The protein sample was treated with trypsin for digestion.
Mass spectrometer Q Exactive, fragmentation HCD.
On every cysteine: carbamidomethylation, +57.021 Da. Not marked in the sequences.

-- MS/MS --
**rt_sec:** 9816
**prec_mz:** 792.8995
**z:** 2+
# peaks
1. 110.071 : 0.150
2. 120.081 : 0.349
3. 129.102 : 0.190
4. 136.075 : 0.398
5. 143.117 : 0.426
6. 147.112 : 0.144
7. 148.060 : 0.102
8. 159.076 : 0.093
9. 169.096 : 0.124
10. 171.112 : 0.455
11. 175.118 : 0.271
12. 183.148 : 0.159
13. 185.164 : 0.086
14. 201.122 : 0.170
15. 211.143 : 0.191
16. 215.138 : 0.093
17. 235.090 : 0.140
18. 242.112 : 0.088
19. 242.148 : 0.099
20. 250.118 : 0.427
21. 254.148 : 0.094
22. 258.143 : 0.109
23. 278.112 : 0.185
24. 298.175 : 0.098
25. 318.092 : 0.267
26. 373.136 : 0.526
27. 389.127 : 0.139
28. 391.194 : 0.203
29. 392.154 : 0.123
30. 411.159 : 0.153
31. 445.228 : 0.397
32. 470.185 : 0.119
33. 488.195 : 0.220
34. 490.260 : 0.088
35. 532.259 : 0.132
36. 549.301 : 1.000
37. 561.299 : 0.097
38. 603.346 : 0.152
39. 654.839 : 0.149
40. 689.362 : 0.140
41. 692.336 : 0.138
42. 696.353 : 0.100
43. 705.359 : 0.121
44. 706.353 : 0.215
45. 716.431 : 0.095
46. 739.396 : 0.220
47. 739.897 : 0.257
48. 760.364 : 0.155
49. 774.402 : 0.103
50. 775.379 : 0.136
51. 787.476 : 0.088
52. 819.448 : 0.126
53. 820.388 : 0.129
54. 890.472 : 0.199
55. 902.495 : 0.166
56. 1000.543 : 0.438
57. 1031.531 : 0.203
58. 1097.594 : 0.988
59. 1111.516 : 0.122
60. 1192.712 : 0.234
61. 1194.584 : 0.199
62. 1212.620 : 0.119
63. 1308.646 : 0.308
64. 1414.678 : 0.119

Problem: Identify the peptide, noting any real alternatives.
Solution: VASDDPPTIEQWVK 0.99

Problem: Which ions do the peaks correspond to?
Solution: {"147.112": "y1", "689.362": "y5", "1000.543": "y8", "1097.594": "y9", "549.301": "y9(2+)", "1212.620": "y10", "1414.678": "y12", "171.112": "b2", "258.143": "b3", "488.195": "b5", "129.102": "y1-18", "470.185": "b5-18", "143.117": "a2", "318.092": "internal SDD", "389.127": "internal ASDD"}

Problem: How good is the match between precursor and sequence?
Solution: Using the theoretical m/z of 792.8988, one obtains an error of +0.8 ppm.

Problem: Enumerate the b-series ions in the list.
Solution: b2, b3 and b5.

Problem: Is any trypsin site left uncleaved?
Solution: Zero.

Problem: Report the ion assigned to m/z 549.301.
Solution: What appears at m/z 549.301 is y9(2+), namely the last 9 residues (PPTIEQWVK), charge 2+.